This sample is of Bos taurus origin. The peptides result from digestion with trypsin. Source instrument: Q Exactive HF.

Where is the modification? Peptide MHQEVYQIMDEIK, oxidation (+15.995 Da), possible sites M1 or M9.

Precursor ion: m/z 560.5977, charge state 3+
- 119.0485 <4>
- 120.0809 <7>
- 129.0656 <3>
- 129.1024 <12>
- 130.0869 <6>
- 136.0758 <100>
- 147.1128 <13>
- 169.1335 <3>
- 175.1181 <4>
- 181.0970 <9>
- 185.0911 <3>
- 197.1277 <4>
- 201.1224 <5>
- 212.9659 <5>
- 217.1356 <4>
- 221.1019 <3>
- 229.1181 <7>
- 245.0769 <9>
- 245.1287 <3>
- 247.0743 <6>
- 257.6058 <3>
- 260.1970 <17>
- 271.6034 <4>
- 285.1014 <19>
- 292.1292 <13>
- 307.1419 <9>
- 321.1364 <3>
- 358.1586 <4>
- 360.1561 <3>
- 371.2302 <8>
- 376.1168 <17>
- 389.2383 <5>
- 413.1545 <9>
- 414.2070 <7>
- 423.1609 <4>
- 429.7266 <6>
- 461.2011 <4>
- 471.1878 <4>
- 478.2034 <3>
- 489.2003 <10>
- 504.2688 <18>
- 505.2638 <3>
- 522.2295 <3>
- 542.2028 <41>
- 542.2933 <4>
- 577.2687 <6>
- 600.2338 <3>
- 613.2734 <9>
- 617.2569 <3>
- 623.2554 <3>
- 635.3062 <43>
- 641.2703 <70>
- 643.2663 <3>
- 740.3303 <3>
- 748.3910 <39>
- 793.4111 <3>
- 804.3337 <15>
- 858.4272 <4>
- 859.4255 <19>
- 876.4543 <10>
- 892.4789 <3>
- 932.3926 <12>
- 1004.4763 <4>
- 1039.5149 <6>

M1 bears the modification, and the peptide is M[+15.9949]HQEVYQIMDEIK. Judged by b4+ at 542.2028, y5+ at 635.3062 and b5+ at 641.2703, the fit is to M1 and not to M9.

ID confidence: good
Fragment ions: {"y1-H2O+": 129.1024, "y1-NH3+": 130.0869, "immonium Y": 136.0758, "y1+": 147.1128, "int(EV-CO)": 201.1224, "b2-CH4SO+": 221.1019, "int(EV)": 229.1181, "int(DE)": 245.0769, "int(MD)": 247.0743, "y2+": 260.1970, "b4++": 271.6034, "b2+": 285.1014, "int(YQ)": 292.1292, "b5++": 321.1364, "int(DEI)": 358.1586, "int(IMD)": 360.1561, "y3-H2O+": 371.2302, "int(MDE)": 376.1168, "y3+": 389.2383, "y7-H2O++": 429.7266, "b4-CH4SO+": 478.2034, "int(IMDE)": 489.2003, "y4+": 504.2688, "b4+": 542.2028, "b5-CH4SO+": 577.2687, "a5+": 613.2734, "b5-H2O+": 623.2554, "y5+": 635.3062, "b5+": 641.2703, "y6+": 748.3910, "b6+": 804.3337, "y7-NH3+": 859.4255, "y7+": 876.4543, "b7+": 932.3926, "y8+": 1039.5149}